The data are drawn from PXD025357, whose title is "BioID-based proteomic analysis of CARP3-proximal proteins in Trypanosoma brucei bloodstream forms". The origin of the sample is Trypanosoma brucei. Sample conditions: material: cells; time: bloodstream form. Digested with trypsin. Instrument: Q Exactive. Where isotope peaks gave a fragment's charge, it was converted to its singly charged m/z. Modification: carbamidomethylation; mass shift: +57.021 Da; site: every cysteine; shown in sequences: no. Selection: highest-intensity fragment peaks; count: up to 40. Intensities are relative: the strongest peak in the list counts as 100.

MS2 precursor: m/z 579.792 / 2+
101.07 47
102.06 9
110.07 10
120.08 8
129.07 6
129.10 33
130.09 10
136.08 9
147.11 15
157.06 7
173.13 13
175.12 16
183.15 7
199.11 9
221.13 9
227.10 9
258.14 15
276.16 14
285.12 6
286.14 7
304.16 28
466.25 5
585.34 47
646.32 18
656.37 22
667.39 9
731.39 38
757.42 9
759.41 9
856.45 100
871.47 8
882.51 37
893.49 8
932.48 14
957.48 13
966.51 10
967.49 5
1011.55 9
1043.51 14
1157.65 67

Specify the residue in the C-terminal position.
Arginine, symbol R.

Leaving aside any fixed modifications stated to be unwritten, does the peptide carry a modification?
No reportable modification.

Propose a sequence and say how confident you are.
SSQPINIDER
Chance of being right: 99%

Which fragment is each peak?
imm(Q) 101.07
imm(E) 102.06
b2-H2O 157.06
y1 175.12
b3-H2O 285.12
y2 304.16
y5 646.32
y6 759.41
y7 856.45
y8-H2O 966.51
y8-NH3 967.49

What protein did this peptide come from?
EF-hand domain-containing family member C2 (Tb05.26K5.190, Q57ZX1), residues 647 to 656.